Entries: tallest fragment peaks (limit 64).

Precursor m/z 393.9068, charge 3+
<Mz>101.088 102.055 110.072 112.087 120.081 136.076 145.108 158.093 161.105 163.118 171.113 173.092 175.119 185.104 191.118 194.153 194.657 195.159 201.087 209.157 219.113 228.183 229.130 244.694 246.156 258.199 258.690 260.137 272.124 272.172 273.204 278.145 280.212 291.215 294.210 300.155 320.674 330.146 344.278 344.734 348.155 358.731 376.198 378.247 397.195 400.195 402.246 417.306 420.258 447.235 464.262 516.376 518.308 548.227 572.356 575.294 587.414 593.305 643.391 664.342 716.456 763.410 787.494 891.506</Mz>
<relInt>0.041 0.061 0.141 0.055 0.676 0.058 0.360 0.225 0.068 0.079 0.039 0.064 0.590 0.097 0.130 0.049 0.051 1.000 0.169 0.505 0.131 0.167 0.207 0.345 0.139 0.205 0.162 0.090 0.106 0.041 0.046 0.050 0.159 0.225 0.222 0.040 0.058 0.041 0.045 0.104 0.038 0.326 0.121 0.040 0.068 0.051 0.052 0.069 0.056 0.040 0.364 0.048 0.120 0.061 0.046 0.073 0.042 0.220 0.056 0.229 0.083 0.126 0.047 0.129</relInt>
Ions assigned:
immonium E: 102.055
immonium R-NH3: 112.087
immonium F: 120.081
whole tag: 145.108
y1-NH3: 158.093
int. VA: 171.113
int. AE-CO: 173.092
y1: 175.119
int. AF-CO: 191.118
int. AE: 201.087
b1²⁺: 209.157
int. AF: 219.113
y2-NH3: 229.130
y2: 246.156
b2²⁺: 258.690
int. AEA: 272.124
b3²⁺: 294.210
int. VAE: 300.155
int. EAF-H2O: 330.146
int. EAF: 348.155
b4²⁺: 358.731
y3-NH3: 376.198
b1: 417.306
y4-NH3: 447.235
y4: 464.262
b2: 516.376
y5-H2O: 575.294
b3: 587.414
y5: 593.305
y6: 664.342
b4: 716.456
y7: 763.410
b5: 787.494
Leading candidate: (itraq4)-K(itraq4)VAEAFAR
Reliability: confident
Modifications: an iTRAQ 4-plex tag on the N-terminus and an iTRAQ 4-plex tag on K1; Formula: C48[13C]6H90N14[15N]2O13; Theoretical neutral mass: 1178.7015 Da; Mass error: -2.5 ppm; Intensity explained: 60%; Source protein: Glycerol-3-phosphate dehydrogenase [NAD(+)], cytoplasmic (Gpd1, P13707); Protein positions: 272-279; Species: Mus musculus; Precursor neutral mass: 1178.699 Da

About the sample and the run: The sample material stems from Mus musculus. The sample: material: sperm; itraq mix: Cmtm4 knockout and wild type. Peptides were generated by digestion with trypsin. Data were collected on Q Exactive.